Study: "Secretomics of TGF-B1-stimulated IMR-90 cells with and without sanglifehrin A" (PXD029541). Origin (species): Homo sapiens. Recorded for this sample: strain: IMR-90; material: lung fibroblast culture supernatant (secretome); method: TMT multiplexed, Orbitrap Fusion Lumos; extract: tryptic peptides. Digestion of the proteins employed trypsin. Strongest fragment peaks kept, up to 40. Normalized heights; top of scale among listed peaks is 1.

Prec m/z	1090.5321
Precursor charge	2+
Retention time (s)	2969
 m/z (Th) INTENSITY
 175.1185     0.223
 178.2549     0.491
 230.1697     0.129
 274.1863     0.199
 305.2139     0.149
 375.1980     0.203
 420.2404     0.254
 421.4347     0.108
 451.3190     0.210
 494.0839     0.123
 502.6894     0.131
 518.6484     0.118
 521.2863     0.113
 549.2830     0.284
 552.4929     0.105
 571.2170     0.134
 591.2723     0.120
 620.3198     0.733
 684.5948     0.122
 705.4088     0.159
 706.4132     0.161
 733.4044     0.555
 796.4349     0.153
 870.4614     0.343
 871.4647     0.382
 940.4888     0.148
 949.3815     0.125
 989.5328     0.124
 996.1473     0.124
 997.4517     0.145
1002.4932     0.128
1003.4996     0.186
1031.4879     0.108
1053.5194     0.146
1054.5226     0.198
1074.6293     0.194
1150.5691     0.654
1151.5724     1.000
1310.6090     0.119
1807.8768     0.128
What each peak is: {"451.3190": "y1+", "796.4349": "y4+", "1053.5194": "y6+", "1150.5691": "y7+", "1310.6090": "y8+", "420.2404": "b1+", "549.2830": "b2+", "620.3198": "b3+", "733.4044": "b4+", "870.4614": "b5+", "521.2863": "a2+", "705.4088": "a4+", "571.2170": "PPC[+57.0215]SE internal", "305.2139": "intact tag", "871.4647": "b5+ 13C"}
Candidate sequences: {"[+304.2071]-DEAIHC[+57.0215]PPC[+57.0215]SEEK[+304.2071]": "very strong"}
Mods: a TMTpro tag on the N-terminus, carbamidomethylation on C6, carbamidomethylation on C9 and a TMTpro tag on K13; Molecular formula: C79[13C]14H148N20[15N]4O31S2; Calculated mass: 2179.0535 Da; Organism: Homo sapiens; Order not shown by the fragments: P8-C9, S10-E12